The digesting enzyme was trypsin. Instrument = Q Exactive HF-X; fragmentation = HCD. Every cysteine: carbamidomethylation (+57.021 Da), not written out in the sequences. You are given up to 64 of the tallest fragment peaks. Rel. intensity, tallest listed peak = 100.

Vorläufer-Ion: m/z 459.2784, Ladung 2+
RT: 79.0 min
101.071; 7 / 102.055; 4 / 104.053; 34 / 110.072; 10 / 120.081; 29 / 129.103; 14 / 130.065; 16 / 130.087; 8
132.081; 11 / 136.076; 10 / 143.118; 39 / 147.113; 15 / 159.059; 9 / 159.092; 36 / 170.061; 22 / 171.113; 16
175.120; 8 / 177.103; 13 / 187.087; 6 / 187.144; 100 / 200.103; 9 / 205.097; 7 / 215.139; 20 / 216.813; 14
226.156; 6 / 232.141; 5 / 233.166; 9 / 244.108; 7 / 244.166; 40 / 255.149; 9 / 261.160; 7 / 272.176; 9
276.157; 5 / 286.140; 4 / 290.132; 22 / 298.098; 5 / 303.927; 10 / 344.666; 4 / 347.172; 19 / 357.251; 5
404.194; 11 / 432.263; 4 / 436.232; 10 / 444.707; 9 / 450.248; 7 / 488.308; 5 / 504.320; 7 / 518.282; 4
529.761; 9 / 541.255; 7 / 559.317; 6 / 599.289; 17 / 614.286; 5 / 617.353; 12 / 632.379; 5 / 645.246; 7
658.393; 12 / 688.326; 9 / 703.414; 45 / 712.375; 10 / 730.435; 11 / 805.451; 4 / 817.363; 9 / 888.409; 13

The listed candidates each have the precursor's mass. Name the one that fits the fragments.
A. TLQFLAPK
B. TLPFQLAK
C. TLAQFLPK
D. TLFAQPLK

Best fit: C

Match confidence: 99%
Assignments: 101.071 = Q immonium | 120.081 = F immonium | 129.103 = y1-18 | 130.087 = y1-17 | 147.113 = y1 | 187.144 = a2 | 215.139 = b2 | 226.156 = y2-18 | 244.166 = y2 | 347.172 = internal AQF | 357.251 = y3 | 504.320 = y4 | 632.379 = y5 | 703.414 = y6